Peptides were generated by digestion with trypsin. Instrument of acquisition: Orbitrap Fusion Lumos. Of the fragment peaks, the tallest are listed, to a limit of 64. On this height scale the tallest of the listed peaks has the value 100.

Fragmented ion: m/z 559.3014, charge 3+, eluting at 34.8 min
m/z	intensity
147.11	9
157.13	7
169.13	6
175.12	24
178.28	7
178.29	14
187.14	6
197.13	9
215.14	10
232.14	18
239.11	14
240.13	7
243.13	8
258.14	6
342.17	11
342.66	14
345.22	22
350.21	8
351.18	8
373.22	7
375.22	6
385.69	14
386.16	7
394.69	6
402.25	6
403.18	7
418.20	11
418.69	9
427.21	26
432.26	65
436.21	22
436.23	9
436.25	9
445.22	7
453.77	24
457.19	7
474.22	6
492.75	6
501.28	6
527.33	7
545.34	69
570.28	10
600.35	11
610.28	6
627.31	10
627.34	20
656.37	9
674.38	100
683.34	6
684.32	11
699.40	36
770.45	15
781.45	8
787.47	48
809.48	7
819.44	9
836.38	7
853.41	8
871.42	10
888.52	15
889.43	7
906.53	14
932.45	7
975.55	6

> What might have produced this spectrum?
QHHALNSTLEISGLR
Assignment confidence: 0.99

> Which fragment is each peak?
y1 175.12; y3 345.22; y4 432.26; y5 545.34; y6 674.38; y7 787.47; y8 888.52; y9 975.55; b3 403.18; b4 474.22; b6 2+ 351.18; b7 2+ 394.69; b8 889.43; b8 2+ 445.22; y5-H2O 527.33; y6-H2O 656.37; b3-NH3 386.16; b4-NH3 457.19; b5-NH3 570.28; b6-H2O 683.34; b6-NH3 684.32; b6-H2O 2+ 342.17; b6-NH3 2+ 342.66; b7-H2O 2+ 385.69; b8-H2O 871.42; b8-H2O 2+ 436.21; b9-H2O 2+ 492.75; int TL-CO 187.14; int TL-H2O 197.13; int TL 215.14; int ISG-H2O 240.13; int LE 243.13; int ISG 258.14; int HALN 436.23

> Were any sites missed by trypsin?
Missed sites: 0.

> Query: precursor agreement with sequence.
Computed m/z 559.3007, giving +1.3 ppm error.

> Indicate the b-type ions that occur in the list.
b3, b4, b6, b7 and b8.

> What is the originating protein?
Transcriptional regulatory protein HprR (hprR, P76340), residues 117 to 131.